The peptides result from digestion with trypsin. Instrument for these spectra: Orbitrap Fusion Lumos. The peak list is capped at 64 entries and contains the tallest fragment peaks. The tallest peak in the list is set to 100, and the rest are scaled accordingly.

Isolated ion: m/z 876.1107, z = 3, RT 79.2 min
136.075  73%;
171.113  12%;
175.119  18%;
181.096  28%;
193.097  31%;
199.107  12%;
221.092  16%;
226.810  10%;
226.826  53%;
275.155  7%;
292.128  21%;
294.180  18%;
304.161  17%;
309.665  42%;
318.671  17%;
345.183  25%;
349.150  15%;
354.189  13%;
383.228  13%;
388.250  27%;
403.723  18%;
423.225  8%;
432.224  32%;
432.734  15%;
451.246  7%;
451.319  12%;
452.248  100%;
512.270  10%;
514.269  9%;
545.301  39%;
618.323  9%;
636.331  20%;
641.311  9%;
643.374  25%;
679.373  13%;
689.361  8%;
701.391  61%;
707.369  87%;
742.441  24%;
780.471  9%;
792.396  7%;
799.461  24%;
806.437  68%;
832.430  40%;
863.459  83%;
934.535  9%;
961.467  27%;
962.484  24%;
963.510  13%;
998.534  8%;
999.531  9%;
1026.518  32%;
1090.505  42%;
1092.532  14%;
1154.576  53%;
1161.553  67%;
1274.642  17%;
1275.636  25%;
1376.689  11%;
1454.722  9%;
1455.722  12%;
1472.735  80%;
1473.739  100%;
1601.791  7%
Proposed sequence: [+304.2071]-M[+15.9949]PSAVGYQPTLAEEMGVLQER [firm, 99%]
Monoisotopic mass: 2625.3103 Da
Mass error: -0.0 ppm
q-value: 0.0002
Precursor neutral mass: 2625.310 Da
Peak annotations: {"immonium Y": 136.075, "int. AV": 171.113, "y1": 175.119, "int. PT-H2O": 181.096, "int. GY-CO": 193.097, "int. PT": 199.107, "int. GY": 221.092, "int. YQ": 292.128, "y2": 304.161, "int. GYQ": 349.150, "int. PTLA": 383.228, "b1": 452.248, "int. PTLAE": 512.270, "y4": 545.301, "b3-H2O": 618.323, "b3": 636.331, "int. PTLAEE": 641.311, "b4-CH4SO": 643.374, "a4": 679.373, "b4-H2O": 689.361, "y6": 701.391, "b4": 707.369, "b5-CH4SO": 742.441, "b6-CH4SO": 799.461, "b5": 806.437, "y7": 832.430, "b6": 863.459, "y8": 961.467, "b7": 1026.518, "y9": 1090.505, "b8": 1154.576, "y10": 1161.553, "y11": 1274.642, "y11 iso1": 1275.636, "y13-H2O": 1454.722, "y13-NH3": 1455.722, "y13": 1472.735, "y13 iso1": 1473.739}